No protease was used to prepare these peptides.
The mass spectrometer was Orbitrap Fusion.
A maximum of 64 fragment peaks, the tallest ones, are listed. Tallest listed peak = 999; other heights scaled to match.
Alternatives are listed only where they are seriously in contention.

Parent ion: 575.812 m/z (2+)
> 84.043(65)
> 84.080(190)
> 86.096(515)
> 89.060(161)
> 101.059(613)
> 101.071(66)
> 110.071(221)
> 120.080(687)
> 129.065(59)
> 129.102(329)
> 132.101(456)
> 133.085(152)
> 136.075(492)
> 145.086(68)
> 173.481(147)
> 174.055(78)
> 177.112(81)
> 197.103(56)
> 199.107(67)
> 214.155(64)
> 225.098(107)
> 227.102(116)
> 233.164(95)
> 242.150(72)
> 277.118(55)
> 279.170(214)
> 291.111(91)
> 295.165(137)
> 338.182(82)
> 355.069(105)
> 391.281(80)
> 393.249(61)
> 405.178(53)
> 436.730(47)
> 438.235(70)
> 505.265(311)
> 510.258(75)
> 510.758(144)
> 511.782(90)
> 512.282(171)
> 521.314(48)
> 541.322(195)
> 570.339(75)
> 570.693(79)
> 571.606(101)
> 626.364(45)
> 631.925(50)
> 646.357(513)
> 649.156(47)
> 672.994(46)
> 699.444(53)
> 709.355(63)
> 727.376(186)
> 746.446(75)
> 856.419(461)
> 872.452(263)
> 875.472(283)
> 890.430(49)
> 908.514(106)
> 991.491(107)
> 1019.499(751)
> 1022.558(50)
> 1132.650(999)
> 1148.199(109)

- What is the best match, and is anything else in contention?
  - GAFEKIPEFI (prob. 99%)

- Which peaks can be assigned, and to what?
  84.043 [imm. E-H2O] | 84.080 [imm. K-NH3] | 86.096 [imm. L/I] | 101.071 [a2+] | 120.080 [imm. F] | 129.065 [b2+] | 132.101 [y1+] | 279.170 [y2+] | 405.178 [b4+] | 436.730 [b8++] | 505.265 [y4+] | 510.258 [b9++] | 511.782 [y8++] | 646.357 [b6+] | 746.446 [y6+] | 872.452 [b8+] | 1022.558 [y8+]